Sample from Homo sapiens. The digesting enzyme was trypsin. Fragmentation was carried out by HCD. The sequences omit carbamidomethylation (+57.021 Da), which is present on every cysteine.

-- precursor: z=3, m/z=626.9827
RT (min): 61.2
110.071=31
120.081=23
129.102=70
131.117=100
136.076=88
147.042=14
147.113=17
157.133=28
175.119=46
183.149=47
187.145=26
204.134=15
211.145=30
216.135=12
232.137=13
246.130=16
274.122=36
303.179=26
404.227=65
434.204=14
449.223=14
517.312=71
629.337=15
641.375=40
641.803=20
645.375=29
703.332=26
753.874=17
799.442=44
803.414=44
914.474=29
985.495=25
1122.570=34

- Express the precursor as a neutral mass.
  Subtract 1.00728 from the m/z and multiply the result by 3: 1877.926 Da.

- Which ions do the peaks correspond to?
  175.119 -> y1; 803.414 -> y16^2+; 799.442 -> y9; 641.375 -> y7; 274.122 -> b2; 1122.570 -> y12; 110.071 -> immonium H; 914.474 -> y10; 303.179 -> y3; 641.803 -> y13^2+; 246.130 -> a2; 449.223 -> y10-NH3^2+

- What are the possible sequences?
  LCPLLCHADGTPLGAGAR
Match probability: 0.99
Alternatives: none in contention

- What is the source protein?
  Glutathione hydrolase 6 (GGT6, Q6P531), residues 231 to 248.

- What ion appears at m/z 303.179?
  m/z 303.179 is identified as y3, representing the last 3 residues (GAR), charge 1+.